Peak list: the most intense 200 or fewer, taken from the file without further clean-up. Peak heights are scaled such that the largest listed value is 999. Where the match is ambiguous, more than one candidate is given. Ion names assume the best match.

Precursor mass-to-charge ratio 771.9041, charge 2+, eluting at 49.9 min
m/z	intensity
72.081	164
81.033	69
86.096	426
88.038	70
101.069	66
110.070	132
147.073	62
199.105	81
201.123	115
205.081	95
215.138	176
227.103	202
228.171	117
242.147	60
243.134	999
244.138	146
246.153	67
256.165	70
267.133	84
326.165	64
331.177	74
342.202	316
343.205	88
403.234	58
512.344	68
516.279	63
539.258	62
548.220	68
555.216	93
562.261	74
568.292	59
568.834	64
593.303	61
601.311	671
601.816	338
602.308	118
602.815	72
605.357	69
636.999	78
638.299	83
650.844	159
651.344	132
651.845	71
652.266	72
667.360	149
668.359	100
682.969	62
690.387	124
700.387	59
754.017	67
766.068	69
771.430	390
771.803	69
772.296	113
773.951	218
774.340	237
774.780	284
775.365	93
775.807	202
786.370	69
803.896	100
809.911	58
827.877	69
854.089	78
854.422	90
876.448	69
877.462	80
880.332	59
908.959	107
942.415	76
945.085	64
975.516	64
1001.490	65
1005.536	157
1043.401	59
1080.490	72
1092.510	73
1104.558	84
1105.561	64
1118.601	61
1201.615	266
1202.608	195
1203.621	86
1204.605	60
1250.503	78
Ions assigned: imm V at 72.081, imm L/I at 86.096, a2 at 215.138, int. PE at 227.103, b2 at 243.134, b2 isotope at 244.138, b3 at 342.202, b3 isotope at 343.205, b5 at 568.292, y11++ at 601.311, y11++ isotope at 601.816, y12++ at 650.844, y12++ isotope at 651.344, y12++ 2nd isotope at 651.845, b6 at 667.360, b6 isotope at 668.359, y6 at 690.387, y8 at 876.448, y9 at 975.516, y10 at 1104.558, y10 isotope at 1105.561, y11 at 1201.615, y11 isotope at 1202.608, y11 2nd isotope at 1203.621
Peptide matches:
- LEVPEVGEGMIEIK - 0.90
Elemental formula: C68H115N15O23S | Protein match: Transcription termination/antitermination protein NusA (nusA, G4T3D4) | Protein positions: 219-232 | Residues the ladder does not order: L1-E2, G7-E8, G9-K14

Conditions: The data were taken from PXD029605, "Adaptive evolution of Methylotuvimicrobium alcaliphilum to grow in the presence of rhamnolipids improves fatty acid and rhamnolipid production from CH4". Material from Methylotuvimicrobium alcaliphilum 20Z was analysed. The sample: material: cells; medium: Pi medium with methane. Peptides were produced with trypsin as the protease. Instrument = 6550 iFunnel Q-TOF LC/MS.